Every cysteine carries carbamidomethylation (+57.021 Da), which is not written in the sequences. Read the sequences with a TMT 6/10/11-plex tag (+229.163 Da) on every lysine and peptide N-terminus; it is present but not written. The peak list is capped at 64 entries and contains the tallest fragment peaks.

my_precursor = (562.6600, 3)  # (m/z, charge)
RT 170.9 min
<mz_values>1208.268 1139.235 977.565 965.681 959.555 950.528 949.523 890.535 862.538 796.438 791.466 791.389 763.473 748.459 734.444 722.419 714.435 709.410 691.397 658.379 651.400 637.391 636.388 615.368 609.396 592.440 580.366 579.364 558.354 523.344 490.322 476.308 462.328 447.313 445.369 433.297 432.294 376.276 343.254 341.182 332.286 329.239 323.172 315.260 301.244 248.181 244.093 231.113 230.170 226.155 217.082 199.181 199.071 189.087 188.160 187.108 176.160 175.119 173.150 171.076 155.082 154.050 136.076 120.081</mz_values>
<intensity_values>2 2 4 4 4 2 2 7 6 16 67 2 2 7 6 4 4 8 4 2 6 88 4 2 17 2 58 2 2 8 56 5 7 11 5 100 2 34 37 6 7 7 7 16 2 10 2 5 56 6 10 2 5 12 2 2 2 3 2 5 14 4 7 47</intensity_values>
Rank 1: IFFPGVSEFGK (prob. 99%)
PTMs: only the fixed ones | Precursor mass error: -0.7 ppm | Intensity explained: 82% | Protein match: Cholinesterase (BCHE, P06276) | Taxon: Homo sapiens | Precursor neutral mass: 1684.958 Da | Order taken from the database: none
Peak labels: 120.08 immonium F | 155.08 PG internal | 187.11 VS internal | 189.09 SE-28 internal | 199.07 SE-18 internal | 217.08 SE internal | 230.17 intact tag | 315.26 a1 | 341.18 PGVS internal | 343.25 b1 | 376.28 y1 | 433.30 y2 | 462.33 a2 | 490.32 b2 | 580.37 y3 | 609.40 a3 | 637.39 b3 | 691.40 y4-18 | 709.41 y4 | 734.44 b4 | 763.47 a5 | 791.47 b5 | 796.44 y5 | 862.54 a6 | 890.54 b6 | 959.56 b7-18 | 977.57 b7

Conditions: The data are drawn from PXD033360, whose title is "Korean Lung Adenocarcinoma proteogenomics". In terms of species, the sample is from Homo sapiens. Sample conditions: material: lung tissue; clinical group: never-smoker lung adenocarcinoma without EGFR or ALK alteration; extract: tryptic peptides, high-pH reversed-phase fraction, global proteome; fraction: 4. Digested with trypsin. Run on Q Exactive, fragmented with HCD.